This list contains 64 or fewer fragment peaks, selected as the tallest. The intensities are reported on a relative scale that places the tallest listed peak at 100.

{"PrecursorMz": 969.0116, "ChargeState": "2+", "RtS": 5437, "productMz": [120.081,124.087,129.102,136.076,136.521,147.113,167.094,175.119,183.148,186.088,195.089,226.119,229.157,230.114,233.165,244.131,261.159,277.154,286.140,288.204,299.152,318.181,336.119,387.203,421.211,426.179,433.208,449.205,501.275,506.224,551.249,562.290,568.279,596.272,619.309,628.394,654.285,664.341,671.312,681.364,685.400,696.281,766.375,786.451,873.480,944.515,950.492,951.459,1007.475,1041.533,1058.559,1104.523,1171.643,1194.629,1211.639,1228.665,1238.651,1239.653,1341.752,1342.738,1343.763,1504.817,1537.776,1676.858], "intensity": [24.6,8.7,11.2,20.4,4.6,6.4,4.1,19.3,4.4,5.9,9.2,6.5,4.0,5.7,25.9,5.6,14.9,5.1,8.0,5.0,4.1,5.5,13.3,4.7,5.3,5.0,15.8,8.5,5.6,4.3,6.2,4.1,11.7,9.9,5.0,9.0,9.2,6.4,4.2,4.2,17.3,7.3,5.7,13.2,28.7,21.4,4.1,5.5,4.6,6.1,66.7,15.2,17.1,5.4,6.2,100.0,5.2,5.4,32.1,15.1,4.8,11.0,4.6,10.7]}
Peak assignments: 120.081 immonium F, 136.076 immonium Y, 175.119 y1+, 186.088 NA internal, 226.119 GSV-H2O internal, 233.165 a2+, 244.131 GSV internal, 261.159 b2+, 277.154 YL internal, 286.140 LGD internal, 288.204 y2+, 318.181 b3+, 336.119 GDY internal, 433.208 b4+, 449.205 LGDY internal, 568.279 a5+, 596.272 b5+, 685.400 y7+, 766.375 b7+, 786.451 y8+, 873.480 y9+, 944.515 y10+, 1041.533 y11-NH3+, 1058.559 y11+, 1171.643 y12+, 1211.639 y13-NH3+, 1228.665 y13+, 1341.752 y14+, 1504.817 y15+, 1676.858 y17+
Putative peptide: FLGDYLGINASTGPGSVIR, tentative; or FLGDYLGINASTGPGSVLR, speculative

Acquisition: Sample from Sporothrix sp. EVs lyophilized, bead-lysed in 8 M urea, reduced (DTT), alkylated (iodoacetamide), trypsin-digested, stage-tip desalted; nanoLC C18 90-min gradient on Orbitrap Exploris 480, DDA with HCD. For digestion, trypsin was used. Spectra were recorded on Orbitrap Exploris 480 using HCD fragmentation.